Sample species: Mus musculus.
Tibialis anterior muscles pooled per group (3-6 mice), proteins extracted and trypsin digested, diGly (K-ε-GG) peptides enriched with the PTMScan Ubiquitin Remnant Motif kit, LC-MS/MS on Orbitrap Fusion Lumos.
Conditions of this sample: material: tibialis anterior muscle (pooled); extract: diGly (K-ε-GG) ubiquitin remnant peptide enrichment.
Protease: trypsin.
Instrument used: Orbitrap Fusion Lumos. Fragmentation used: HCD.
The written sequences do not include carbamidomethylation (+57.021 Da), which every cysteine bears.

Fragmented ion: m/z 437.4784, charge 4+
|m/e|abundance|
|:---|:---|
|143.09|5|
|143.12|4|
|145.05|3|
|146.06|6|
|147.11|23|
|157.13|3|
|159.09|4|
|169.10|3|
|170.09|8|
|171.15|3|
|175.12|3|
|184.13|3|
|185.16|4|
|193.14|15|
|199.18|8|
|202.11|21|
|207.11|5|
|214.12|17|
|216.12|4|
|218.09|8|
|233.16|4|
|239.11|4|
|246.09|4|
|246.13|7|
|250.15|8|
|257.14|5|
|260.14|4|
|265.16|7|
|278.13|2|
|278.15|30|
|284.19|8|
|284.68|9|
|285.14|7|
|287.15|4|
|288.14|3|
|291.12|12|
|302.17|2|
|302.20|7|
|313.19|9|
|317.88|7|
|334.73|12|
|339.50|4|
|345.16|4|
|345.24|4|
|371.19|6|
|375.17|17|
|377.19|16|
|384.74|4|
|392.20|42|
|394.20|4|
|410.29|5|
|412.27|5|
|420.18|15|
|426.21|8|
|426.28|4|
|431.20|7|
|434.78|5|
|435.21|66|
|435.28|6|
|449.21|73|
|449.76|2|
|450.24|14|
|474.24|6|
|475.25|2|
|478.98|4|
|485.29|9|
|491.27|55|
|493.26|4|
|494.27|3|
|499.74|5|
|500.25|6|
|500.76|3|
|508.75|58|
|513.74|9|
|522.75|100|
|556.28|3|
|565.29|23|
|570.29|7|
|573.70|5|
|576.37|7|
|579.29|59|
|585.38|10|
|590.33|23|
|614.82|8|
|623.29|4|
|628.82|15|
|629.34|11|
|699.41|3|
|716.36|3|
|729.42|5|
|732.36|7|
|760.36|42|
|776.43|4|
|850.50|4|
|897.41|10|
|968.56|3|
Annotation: 147.11 is y1 +K; 278.15 is y2 +M; 392.20 is y3 +N; 491.27 is y4 +V; 590.33 is y5 +V; 494.27 is y8 2+ +HFL; 623.29 is b4; 760.36 is b5 +H; 897.41 is b6 +H; 449.21 is b6 2+; 522.75 is b7 2+ +F; 579.29 is b8 2+ +L; 628.82 is b9 2+ +V; 260.14 is y2-H2O; 375.17 is y3-NH3; 474.24 is y4-NH3; 287.15 is b2-NH3; 513.74 is b7-H2O 2+; 570.29 is b8-H2O 2+; 732.36 is a5; 214.12 is int(VN); 218.09 is int(NM-CO); 246.09 is int(NM); 257.14 is int(HF-CO); 285.14 is int(HF); 313.19 is int(VVN); 159.09 is Imm-W
Top hit: FREW[+3.9949]HHFLVVNMK
Reliability: 0.85
Modified residues: oxidation to kynurenine on W4; Calculated mass: 1745.8824 Da; Matched intensity: 52%; Cleavages seen: 9 of 12; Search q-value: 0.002; Protein match: Phosphatidylethanolamine-binding protein 1 (Pebp1, P70296); Protein positions: 81-93; Protein's organism: Mus musculus; Order not fixed by the main ion series: F1-W4